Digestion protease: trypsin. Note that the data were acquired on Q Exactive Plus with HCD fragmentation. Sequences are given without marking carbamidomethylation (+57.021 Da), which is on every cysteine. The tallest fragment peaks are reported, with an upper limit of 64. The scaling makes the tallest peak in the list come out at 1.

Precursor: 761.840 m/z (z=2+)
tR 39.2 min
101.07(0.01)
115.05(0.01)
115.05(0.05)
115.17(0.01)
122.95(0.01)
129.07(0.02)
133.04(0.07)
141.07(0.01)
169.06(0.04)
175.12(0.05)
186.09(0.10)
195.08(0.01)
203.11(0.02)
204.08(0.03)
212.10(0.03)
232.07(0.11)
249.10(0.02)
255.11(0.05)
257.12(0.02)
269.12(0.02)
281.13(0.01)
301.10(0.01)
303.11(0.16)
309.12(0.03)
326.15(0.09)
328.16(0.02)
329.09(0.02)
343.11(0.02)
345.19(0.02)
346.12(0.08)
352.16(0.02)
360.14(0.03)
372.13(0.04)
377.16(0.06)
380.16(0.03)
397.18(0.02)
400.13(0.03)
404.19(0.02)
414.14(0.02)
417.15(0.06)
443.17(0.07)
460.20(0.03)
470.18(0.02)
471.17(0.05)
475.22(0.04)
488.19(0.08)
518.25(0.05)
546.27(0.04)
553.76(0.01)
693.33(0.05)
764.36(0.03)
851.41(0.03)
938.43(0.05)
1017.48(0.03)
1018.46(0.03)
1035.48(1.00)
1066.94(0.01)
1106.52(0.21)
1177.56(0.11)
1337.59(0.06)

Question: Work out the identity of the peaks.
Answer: y1 175.12 | y3 404.19 | y4 475.22 | y5 546.27 | y6 693.33 | y7 764.36 | y8 851.41 | y9 938.43 | y10 1035.48 | y10++ 518.25 | y11 1106.52 | y11++ 553.76 | y12 1177.56 | y13 1337.59 | b2 186.09 | b3 346.12 | b4 417.15 | b5 488.19 | y10-H2O 1017.48 | y10-NH3 1018.46 | b2-NH3 169.06 | b3-NH3 329.09 | b4-NH3 400.13 | b5-H2O 470.18 | b5-NH3 471.17 | a5 460.20 | int. CA-CO 204.08 | int. CA 232.07 | int. AAN 257.12 | int. CAA 303.11 | int. QCA 360.14 | imm Q 101.07 | imm C(cam) 133.04

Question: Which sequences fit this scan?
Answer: GQCAAPSSAFAANDR
Probability: 99%

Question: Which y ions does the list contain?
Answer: y1, y3, y4, y5, y6, y7, y8, y9, y10, y11, y12 and y13.

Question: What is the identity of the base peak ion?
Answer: m/z 1035.48 represents y10, namely the last 10 residues (PSSAFAANDR), charge 1+.